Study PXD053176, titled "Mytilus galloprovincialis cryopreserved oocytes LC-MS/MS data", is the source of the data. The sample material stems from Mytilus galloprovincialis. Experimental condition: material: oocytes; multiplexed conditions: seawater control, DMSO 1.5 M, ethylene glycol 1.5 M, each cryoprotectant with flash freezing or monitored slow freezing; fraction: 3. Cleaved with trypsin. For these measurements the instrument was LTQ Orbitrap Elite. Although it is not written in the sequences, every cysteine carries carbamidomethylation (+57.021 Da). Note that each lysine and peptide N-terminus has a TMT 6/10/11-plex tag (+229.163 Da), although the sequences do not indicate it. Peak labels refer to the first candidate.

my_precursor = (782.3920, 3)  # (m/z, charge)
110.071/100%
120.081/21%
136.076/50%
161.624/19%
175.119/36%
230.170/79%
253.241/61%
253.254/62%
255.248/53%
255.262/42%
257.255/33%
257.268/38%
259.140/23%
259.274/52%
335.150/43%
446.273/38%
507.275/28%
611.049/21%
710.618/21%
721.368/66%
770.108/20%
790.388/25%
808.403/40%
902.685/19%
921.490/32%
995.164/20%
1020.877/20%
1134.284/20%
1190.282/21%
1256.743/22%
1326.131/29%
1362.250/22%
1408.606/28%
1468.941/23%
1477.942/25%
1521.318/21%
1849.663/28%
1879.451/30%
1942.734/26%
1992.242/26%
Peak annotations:
110.071  Imm-H
136.076  Imm-Y
175.119  y1
230.170  whole tag
259.140  y2-17
446.273  y4
507.275  b2
721.368  b4
790.388  b5-18
808.403  b5
921.490  b6
Best candidate: YNVDSLLHEYGYTDGITR, highly likely, 90%
Theoretical neutral mass: 2344.1538 Da | Matched intensity: 37% | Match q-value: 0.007 | Organism: Mytilus galloprovincialis | Measured neutral mass: 2344.154 Da